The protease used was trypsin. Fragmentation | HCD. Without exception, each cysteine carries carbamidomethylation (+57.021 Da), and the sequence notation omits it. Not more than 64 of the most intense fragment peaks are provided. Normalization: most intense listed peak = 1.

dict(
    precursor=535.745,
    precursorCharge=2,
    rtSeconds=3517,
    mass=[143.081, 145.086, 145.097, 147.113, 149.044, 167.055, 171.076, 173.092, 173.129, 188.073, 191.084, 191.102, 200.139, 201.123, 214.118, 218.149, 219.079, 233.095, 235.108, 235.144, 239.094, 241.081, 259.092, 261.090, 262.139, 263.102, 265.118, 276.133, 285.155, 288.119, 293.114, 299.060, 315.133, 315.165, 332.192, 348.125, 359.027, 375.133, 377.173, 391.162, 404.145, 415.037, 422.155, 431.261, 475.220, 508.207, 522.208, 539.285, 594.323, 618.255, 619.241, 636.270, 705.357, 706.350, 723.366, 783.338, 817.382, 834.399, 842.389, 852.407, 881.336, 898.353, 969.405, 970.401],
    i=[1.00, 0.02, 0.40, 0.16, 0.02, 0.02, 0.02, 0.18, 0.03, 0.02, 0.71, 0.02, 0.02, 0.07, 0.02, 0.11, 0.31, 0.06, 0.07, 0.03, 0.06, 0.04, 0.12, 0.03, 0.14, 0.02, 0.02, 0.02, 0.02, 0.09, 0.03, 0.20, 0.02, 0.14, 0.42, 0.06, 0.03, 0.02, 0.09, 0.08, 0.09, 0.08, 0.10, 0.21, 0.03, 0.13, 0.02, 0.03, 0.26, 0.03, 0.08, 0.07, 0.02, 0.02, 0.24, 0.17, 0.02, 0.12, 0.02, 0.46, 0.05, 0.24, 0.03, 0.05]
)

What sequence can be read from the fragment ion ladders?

With m/z 535.745 and charge 2+, the precursor has a neutral mass of 1069.475 Da.

Take water plus a proton (19.018) as the start and read the y series from the C-terminus:
y1 147.113: +128.095 = K
y2 218.149: +71.036 = A
y3 332.192: +114.043 = N
y4 431.261: +99.069 = V
y5 594.323: +163.062 = Y
y6 723.366: +129.043 = E
y7 852.407: +129.041 = E
Step from the final y ion to the whole peptide (MH+): 218.08 = a gap, perhaps A + M(+15.99), or M + S

b series read N-terminus first; origin at a proton (1.007):
b2 219.079: +218.072 = a gap, perhaps A + M(+15.99), or M + S
b3 348.125: +129.046 = E

That gives [218.072]EEYVNAK; these steps do not settle the rest.

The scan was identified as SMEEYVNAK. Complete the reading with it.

SM accounts for the 218.072 gap (calc. 218.073).
Peptide mass: 1069.475 Da (calculated).

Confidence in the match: very strong
Fragment ions: [(147.11, "y1"), (191.08, "a2"), (200.14, "y2-18"), (201.12, "y2-17"), (214.12, "int. VN"), (218.15, "y2"), (219.08, "b2"), (233.10, "int. ME-28"), (241.08, "int. EE-18"), (259.09, "int. EE"), (261.09, "int. ME"), (265.12, "int. EY-28"), (285.16, "int. VNA"), (293.11, "int. EY"), (315.17, "y3-17"), (332.19, "y3"), (348.13, "b3"), (404.15, "int. EEY-18"), (422.16, "int. EEY"), (431.26, "y4"), (594.32, "y5"), (705.36, "y6-18"), (723.37, "y6"), (834.40, "y7-18"), (852.41, "y7")]